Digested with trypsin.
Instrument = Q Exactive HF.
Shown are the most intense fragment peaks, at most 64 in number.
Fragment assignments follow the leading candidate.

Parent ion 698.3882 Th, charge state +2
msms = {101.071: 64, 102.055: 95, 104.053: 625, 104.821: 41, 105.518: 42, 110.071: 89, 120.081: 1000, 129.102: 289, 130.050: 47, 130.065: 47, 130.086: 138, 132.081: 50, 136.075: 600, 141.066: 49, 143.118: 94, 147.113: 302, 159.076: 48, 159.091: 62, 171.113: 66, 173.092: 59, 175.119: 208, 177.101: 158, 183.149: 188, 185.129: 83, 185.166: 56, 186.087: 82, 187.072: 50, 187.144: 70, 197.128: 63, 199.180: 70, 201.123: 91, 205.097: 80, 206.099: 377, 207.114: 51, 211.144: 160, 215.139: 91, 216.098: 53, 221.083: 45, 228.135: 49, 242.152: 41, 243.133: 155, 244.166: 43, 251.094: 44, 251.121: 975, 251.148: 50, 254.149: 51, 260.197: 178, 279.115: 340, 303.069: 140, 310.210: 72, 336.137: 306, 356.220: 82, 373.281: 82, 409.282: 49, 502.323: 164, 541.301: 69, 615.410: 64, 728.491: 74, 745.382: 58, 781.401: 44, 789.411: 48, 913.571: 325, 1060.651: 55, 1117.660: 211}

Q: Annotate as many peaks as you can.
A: y1 = 147.113 | y2 = 260.197 | y3 = 373.281 | y4 = 502.323 | y5 = 615.410 | y6 = 728.491 | y8 = 913.571 | y10 = 1117.660 | b2 = 279.115 | b3 = 336.137 | y1-18 = 129.102 | y1-17 = 130.086 | a2 = 251.121 | internal FG-28 = 177.101 | internal GQ = 186.087 | internal FG = 205.097 | internal IE-28 = 215.139 | internal QL = 242.152 | internal IE = 243.133 | internal LIE = 356.220 | imm Q = 101.071 | imm E = 102.055 | imm M = 104.053 | imm F = 120.081

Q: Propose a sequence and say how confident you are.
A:
* MFGFGQLIEILK (99%)